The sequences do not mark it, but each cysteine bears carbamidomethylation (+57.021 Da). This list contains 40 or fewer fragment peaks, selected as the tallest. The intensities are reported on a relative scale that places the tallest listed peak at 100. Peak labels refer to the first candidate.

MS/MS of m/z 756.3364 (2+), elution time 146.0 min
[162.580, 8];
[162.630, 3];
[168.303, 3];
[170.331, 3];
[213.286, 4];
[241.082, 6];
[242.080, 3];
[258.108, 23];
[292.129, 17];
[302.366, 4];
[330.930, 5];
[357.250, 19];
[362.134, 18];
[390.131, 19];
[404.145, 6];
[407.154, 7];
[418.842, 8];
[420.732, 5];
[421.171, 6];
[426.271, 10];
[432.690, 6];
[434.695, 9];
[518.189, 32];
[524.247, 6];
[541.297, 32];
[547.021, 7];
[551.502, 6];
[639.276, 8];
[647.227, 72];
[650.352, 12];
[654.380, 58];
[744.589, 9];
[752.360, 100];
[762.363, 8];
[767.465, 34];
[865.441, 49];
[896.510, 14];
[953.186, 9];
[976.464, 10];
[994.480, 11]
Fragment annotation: 258.108: int QE | 292.129: int YQ | 357.250: y3 | 362.134: a3 | 390.131: b3 | 407.154: int DYQ | 421.171: int YQE | 426.271: y4-98 | 518.189: b4 | 524.247: y4 | 541.297: y5-98 | 639.276: y5 | 647.227: b5 | 654.380: y6-98 | 752.360: y6 | 767.465: y7-98 | 865.441: y7 | 896.510: y8-98 | 976.464: y8-18 | 994.480: y8
Candidate peptides:
1) [Gln->pyro-Glu]-QDYQEILDS[Phospho]PIK (99%)
PTMs: cyclisation to pyroglutamate on the N-terminus and phosphorylation on S9
Share of listed intensity explained: 82%
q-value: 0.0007
Precursor neutral mass: 1510.658 Da

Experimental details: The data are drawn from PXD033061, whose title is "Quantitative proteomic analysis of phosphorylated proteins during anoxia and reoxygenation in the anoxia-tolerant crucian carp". The sample under study is from Carassius carassius. Conditions of this sample: material: brain; extract: phosphopeptides (TiO2 enrichment). Cleaved with trypsin. The instrument was Q Exactive.